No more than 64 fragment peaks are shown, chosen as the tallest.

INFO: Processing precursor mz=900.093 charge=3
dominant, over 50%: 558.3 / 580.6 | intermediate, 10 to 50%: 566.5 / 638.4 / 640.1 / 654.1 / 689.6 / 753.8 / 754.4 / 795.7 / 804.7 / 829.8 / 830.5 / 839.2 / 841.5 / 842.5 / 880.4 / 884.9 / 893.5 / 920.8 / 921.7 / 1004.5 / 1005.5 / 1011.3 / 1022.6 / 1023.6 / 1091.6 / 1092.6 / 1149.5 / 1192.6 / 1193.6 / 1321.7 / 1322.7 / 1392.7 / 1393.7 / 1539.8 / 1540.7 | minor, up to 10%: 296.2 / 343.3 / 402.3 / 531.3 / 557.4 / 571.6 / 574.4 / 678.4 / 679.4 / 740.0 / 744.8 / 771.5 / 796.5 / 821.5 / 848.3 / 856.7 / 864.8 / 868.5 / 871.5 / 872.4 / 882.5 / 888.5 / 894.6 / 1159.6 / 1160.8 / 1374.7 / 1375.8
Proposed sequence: [TMT6plex]-TGVSFGDEHFAETSYYFEGGLR (confidence 0.99)
Modifications: a TMT 6/10/11-plex tag on the N-terminus
Elemental formula: C120[13C]4H173N28[15N]O39
Calculated monoisotopic mass: 2697.2550 Da
Cleavages seen: 13 of 21
Species: Homo sapiens
Measured neutral mass: 2697.257 Da
Peak labels:
| m/z | ion |
|---|---|
| 580.6 | b(9)++ |
| 654.1 | b(10)++ |
| 689.6 | b(11)++ |
| 1022.6 | b(8) |
| 1192.6 | y(10) |
| 1392.7 | y(12) |
| 839.2 | y(14)++ or b(14)-H2O++ |
| 753.8 | b(12)++ |
| 841.5 | y(7) |
| 1091.6 | y(9) |
| 1023.6 | b(8) isotope |
| 1193.6 | y(10) isotope |
| 804.7 | b(13)++ |
| 1540.7 | y(13) isotope |
| 1004.5 | y(8) |
| 795.7 | b(13)-H2O++ |
| 1539.8 | y(13) |
| 893.5 | b(7) |
| 1321.7 | y(11) |
| 1092.6 | y(9) isotope |
| 1005.5 | y(8) isotope |
| 1011.3 | b(16)++ |
| 842.5 | y(7) isotope |
| 678.4 | y(6) |
| 894.6 | b(7) isotope |
| 402.3 | y(4) |
| 574.4 | b(4) |
| 1159.6 | b(9) |
| 1374.7 | y(12)-H2O |
| 1375.8 | y(12)-H2O isotope |
| 1160.8 | b(9) isotope |
| 848.3 | b(14)++ |
| 557.4 | b(4)-NH3 |
| 531.3 | y(5) |

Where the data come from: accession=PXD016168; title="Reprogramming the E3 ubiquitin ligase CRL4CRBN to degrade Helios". Material from Homo sapiens was analysed. The sample: run type: fraction series; strain: Jurkat; material: cells; health: T-cell acute lymphoblastic leukemia cell line; time: 4 hours; tmt channels: vehicle (DMSO) x3, ALV1 1 µM, ALV2 1 µM; fraction: 14. Enzyme: trypsin. Spectra from Orbitrap Fusion Lumos, fragmentation method CID. Fragment masses are of low resolution, good to about 0.5 m/z.